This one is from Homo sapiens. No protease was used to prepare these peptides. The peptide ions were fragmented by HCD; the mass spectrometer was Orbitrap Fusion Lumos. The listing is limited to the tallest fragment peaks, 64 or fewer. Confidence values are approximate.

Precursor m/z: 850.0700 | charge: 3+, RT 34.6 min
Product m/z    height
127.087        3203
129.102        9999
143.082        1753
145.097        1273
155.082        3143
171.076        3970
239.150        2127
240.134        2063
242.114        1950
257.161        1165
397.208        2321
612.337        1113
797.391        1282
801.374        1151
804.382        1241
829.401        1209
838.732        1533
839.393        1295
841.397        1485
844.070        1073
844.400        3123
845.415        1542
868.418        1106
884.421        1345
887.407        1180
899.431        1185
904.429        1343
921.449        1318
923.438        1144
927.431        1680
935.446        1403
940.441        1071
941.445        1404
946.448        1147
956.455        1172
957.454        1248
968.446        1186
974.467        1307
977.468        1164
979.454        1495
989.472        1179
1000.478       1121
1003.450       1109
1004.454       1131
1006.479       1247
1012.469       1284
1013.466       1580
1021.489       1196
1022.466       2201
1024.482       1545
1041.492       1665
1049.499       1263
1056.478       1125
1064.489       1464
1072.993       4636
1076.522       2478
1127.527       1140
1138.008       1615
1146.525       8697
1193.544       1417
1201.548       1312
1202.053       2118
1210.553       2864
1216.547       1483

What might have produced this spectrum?
KQFTSSTSYNRGDSTFESKSYK [confident]

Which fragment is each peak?
y_1-H2O (129.102); b_2-H2O (239.150); b_2-NH3 (240.134); b_2 (257.161); y_3 (397.208); y_5 (612.337); y_14²⁺ (841.397); p-H2O³⁺ (844.070); p-NH3³⁺ (844.400); b_16²⁺ (904.429); y_16²⁺ (935.446); b_18-H2O²⁺ (1003.450); b_18²⁺ (1012.469); b_9-NH3 (1013.466); y_18²⁺ (1022.466); y_19-NH3²⁺ (1064.489); y_19²⁺ (1072.993); y_9 (1076.522); y_20-NH3²⁺ (1138.008); y_20²⁺ (1146.525); b_21²⁺ (1201.548); y_21-NH3²⁺ (1202.053); y_21²⁺ (1210.553)

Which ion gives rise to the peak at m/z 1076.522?
Ion: y_9. m/z: 1076.522. Corresponds to the last 9 residues (STFESKSYK), charge 1+.

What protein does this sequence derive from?
Fibrinogen alpha chain (FGA, P02671), residues 581 to 602.

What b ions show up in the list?
b2, b16, b18 and b21.